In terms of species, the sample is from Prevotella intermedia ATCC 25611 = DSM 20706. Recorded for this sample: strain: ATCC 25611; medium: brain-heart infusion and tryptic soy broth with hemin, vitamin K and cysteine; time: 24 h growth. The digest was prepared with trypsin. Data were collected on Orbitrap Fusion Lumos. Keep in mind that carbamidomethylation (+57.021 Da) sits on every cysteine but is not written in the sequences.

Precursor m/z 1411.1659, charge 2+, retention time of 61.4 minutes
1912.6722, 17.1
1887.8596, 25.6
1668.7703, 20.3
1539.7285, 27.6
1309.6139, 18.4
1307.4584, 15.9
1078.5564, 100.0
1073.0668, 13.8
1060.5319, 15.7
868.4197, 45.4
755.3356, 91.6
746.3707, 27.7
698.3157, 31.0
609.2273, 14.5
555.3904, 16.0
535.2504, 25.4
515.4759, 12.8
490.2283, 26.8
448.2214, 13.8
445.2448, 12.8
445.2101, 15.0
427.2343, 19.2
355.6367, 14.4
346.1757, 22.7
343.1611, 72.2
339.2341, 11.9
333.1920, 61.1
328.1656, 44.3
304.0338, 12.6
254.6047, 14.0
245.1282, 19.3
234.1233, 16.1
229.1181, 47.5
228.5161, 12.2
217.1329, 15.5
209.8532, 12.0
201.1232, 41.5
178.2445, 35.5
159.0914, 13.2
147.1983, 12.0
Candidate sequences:
* DINFPFTVGYGATECAPIIGYSDWK, 99%
Modifications: only the fixed ones | Chemical formula: C131H185N29O39S | Mass error: +2.4 ppm | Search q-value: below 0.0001 | Observed mass: 2820.317 Da
Fragment matches: 159.09: immonium W; 201.12: a2; 217.13: internal-FP-28; 229.12: b2; 245.13: internal-FP; 328.17: internal-PFT-18; 333.19: y2; 343.16: b3; 346.18: internal-PFT; 445.24: internal-PFTV; 448.22: y3; 490.23: b4; 535.25: y4; 698.32: y5; 755.34: y6; 868.42: y7; 1078.56: y9; 1309.61: y11; 1887.86: y17